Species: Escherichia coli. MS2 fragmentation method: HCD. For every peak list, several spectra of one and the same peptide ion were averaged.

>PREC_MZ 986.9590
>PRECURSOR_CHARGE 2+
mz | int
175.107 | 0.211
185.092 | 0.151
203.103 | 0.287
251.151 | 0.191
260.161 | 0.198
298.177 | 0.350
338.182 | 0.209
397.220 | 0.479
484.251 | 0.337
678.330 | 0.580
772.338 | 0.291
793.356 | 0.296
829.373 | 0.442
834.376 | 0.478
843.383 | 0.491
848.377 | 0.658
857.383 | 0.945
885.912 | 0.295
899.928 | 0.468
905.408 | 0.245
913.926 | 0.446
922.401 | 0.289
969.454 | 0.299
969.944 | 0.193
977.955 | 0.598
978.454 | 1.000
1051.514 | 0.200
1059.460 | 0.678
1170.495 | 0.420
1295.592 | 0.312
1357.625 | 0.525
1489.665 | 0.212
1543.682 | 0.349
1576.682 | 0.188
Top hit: TTLNGEGLQHEDGHSHIQ [99%]
Theoretical neutral mass: 1971.9035 Da
Bonds covered: 12 of 17
Protein: Pyruvate dehydrogenase E1 component (aceE, P0AFG8)
Position in protein: 632-649
Organism: Escherichia coli
Order not fixed by the main ion series: G5-E6, G7-Q9, G13-H14
Ions assigned: [(175.107, "a2"), (185.092, "b2-H2O"), (203.103, "b2"), (251.151, "HI internal"), (260.161, "y2"), (298.177, "b3-H2O"), (338.182, "SHI internal"), (397.220, "y3"), (484.251, "y4"), (678.330, "y6"), (772.338, "y14++"), (793.356, "y7"), (829.373, "y15++"), (848.377, "b16-H2O++"), (857.383, "b16++"), (885.912, "y16++"), (913.926, "b17++"), (922.401, "y8"), (977.955, "precursor-H2O++"), (978.454, "precursor-NH3++"), (1051.514, "b10"), (1059.460, "y9"), (1170.495, "y10-NH3"), (1295.592, "b12"), (1357.625, "y12"), (1489.665, "b14"), (1543.682, "y14"), (1576.682, "b15")]